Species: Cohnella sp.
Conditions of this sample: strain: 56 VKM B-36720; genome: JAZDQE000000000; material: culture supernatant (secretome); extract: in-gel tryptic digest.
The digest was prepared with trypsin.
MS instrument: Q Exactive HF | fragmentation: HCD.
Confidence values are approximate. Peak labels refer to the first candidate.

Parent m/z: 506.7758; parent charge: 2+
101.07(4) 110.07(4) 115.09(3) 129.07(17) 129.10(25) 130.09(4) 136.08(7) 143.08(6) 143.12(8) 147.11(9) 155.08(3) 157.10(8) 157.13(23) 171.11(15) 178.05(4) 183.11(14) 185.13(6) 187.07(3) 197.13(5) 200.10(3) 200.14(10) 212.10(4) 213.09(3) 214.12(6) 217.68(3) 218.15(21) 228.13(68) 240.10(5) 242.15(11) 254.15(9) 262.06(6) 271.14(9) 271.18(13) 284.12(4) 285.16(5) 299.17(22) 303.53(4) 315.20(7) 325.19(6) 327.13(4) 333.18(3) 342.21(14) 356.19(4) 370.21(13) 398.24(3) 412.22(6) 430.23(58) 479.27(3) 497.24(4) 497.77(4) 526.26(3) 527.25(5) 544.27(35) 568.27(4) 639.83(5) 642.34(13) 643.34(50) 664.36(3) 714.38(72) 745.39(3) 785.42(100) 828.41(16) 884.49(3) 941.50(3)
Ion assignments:
- a2, 101.07
- int(AA-CO), 115.09
- b2, 129.07
- y1-H2O, 129.10
- y1-NH3, 130.09
- int(AA), 143.08
- int(VA-CO), 143.12
- y1, 147.11
- int(GV), 157.10
- int(VA), 171.11
- int(DA), 187.07
- a3, 200.14
- int(NP), 212.10
- int(PD), 213.09
- int(VN), 214.12
- y2, 218.15
- b3, 228.13
- int(VAA), 242.15
- a4, 271.18
- int(PDA), 284.12
- int(AVN), 285.16
- b4, 299.17
- int(NPD), 327.13
- y3, 333.18
- a5, 342.21
- int(AAVN), 356.19
- b5, 370.21
- y4-H2O, 412.22
- y4, 430.23
- p-H2O²⁺, 497.77
- y5-H2O, 526.26
- y5-NH3, 527.25
- y5, 544.27
- y6, 643.34
- y7, 714.38
- y8, 785.42
- y9, 884.49
- y10, 941.50
Sequence: AGVAAVNPDAK [confident, 99%]
Mods: none
Chemical formula: C43H73N13O15
Calculated monoisotopic mass: 1011.5349 Da
Mass error: +2.1 ppm
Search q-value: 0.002
Measured neutral mass: 1011.537 Da
Termini: one end was not made by the enzyme